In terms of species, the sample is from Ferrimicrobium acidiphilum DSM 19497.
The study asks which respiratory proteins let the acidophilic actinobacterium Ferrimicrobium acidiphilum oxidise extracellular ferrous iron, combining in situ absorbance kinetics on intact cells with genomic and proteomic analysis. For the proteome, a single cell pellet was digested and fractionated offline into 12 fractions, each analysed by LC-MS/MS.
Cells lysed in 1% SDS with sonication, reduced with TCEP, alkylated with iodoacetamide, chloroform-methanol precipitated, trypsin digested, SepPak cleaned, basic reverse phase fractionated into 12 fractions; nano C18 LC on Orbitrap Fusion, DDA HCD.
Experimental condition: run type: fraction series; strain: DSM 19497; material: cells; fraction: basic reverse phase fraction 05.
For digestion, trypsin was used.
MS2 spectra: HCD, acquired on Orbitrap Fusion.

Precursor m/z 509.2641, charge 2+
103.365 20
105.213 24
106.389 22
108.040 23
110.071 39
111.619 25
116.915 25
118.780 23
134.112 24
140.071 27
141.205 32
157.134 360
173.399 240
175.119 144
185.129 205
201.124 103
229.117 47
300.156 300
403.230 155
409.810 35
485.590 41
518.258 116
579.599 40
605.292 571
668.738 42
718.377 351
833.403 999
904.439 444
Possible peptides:
#1 LADLSDIDR (confidence 99%)
Modifications: none; Formula: C42H72N12O17; Calculated monoisotopic mass: 1016.5138 Da; Matched intensity: 85%; From protein: Orc1-like AAA ATPase domain-containing protein (FEAC_20330, A0A0D8FSQ2); Protein positions: 295-303; Organism: Ferrimicrobium acidiphilum; Measured neutral mass: 1016.514 Da; Residues the ladder does not order: I7-D8
Fragment matches:
- y1, 175.119
- y3, 403.230
- y4, 518.258
- y5, 605.292
- y6, 718.377
- y7, 833.403
- y8, 904.439
- b2, 185.129
- b3, 300.156
- a2, 157.134
- LS internal, 201.124
- DL internal, 229.117